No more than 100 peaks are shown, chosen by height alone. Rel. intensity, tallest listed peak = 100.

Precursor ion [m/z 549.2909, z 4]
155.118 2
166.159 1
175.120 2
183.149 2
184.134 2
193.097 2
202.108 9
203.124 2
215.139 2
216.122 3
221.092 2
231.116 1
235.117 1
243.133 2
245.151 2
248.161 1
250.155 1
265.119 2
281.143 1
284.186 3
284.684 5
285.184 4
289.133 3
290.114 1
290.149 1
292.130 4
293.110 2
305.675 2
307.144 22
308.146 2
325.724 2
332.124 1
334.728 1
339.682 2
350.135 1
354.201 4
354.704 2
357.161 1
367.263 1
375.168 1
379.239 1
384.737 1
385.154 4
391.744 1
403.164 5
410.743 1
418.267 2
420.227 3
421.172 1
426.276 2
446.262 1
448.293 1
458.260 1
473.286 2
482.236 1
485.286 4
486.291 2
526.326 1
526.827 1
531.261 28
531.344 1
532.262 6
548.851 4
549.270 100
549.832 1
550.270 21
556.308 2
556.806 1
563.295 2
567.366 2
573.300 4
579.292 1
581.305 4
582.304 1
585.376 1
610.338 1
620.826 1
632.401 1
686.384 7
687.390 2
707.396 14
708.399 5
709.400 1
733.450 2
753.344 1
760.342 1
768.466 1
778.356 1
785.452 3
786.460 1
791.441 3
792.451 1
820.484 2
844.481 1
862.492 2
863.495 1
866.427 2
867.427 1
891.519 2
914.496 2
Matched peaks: y1 +R 175.120 | y4 +AIN 473.286 | y5 +H 610.338 | y5(2+) 305.675 | y6 +P 707.396 | y6(2+) 354.201 | y7 +L 820.484 | y7(2+) 410.743 | y8 +A 891.519 | y8(2+) 446.262 | y10(2+) +GY 556.308 | y11(2+) +E 620.826 | b5 482.236 | b6 +V 581.305 | b7(2+) +P 339.682 | b8 +I 791.441 | b6-H2O 563.295 | y6(2+) M+1 354.704 | y10(2+) M+1 556.806 | b6 M+1 582.304 | y6 M+1 708.399 | y6 M+2 709.400 | b8 M+1 792.451
Assignment: GVSHTVPIYEGYALPHAINR
P(correct): 0.99
Precursor mass error: +0.6 ppm
Cleavages seen: 12 of 19
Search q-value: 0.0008
Protein: Actin (ACT1, D7FQK6)
Taxon: Ectocarpus siliculosus
Observed mass: 2193.134 Da
Residues whose order the peaks leave open: G1-T5, G11-Y12, A17-N19

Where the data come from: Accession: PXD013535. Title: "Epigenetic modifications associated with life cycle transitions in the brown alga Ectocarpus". Material from Ectocarpus siliculosus was analysed. Cleavage enzyme: trypsin. Instrument = Q Exactive HF-X; fragmentation = HCD.